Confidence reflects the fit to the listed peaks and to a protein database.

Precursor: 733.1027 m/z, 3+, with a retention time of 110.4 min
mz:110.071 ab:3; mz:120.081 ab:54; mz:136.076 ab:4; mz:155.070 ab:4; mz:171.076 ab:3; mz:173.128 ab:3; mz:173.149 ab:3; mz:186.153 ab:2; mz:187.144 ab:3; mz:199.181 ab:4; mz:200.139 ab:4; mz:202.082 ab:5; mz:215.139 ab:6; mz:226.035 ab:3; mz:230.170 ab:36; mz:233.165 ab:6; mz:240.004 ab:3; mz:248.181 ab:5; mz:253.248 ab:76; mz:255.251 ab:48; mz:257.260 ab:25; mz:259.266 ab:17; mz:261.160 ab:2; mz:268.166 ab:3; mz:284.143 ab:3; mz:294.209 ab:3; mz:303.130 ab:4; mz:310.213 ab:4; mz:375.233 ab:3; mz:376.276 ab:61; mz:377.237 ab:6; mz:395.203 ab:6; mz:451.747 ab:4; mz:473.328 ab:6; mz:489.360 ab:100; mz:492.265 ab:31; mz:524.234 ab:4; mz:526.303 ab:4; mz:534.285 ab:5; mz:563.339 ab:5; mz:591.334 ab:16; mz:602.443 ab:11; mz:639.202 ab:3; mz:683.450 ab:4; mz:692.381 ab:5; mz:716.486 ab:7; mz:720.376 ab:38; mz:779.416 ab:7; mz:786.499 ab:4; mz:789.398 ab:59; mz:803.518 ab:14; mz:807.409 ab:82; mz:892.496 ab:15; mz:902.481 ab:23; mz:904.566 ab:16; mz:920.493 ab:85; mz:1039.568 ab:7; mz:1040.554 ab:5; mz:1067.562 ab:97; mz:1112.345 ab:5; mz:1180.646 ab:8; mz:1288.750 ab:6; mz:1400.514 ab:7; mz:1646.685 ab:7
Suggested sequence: [+229.1629]-FDVESLFILTSNILK[+229.1629]
ID confidence: secure, 99%
Other contenders: n/a
Mods: a TMT 6/10/11-plex tag on the N-terminus and a TMT 6/10/11-plex tag on K15
Calculated mass: 2196.2812 Da
Error: +2.3 ppm
Cleavages seen: 14 of 14
Protein: Sieve element occlusion (KIW84_063245, A0A9D4W9K0)
Residues: 65-79
Organism: Pisum sativum
Peak annotations: immonium F 120.08; int(LT-CO) 187.14; int(SN) 202.08; int(LT) 215.14; whole tag 230.17; int(LF-CO) 233.17; int(LF) 261.16; int(TSN) 303.13; y1 376.28; b1 377.24; y2 489.36; b2 492.27; a3 563.34; b3 591.33; y3 602.44; a4 692.38; y4 716.49; b4 720.38; a5 779.42; y5-NH3 786.50; b5-H2O 789.40; y5 803.52; b5 807.41; a6 892.50; b6-H2O 902.48; y6 904.57; b6 920.49; a7 1039.57; b7 1067.56; b8 1180.65

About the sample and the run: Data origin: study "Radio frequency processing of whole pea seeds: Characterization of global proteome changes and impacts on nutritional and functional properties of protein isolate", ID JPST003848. organism=Lathyrus oleraceus subsp. oleraceus. Protein isolate from pea seeds, TMT labelling, fractionation into 8 fractions per plex, LC-MS/MS on Q Exactive. Sample conditions: material: seed protein isolate. Digest: trypsin. Data acquired on Q Exactive.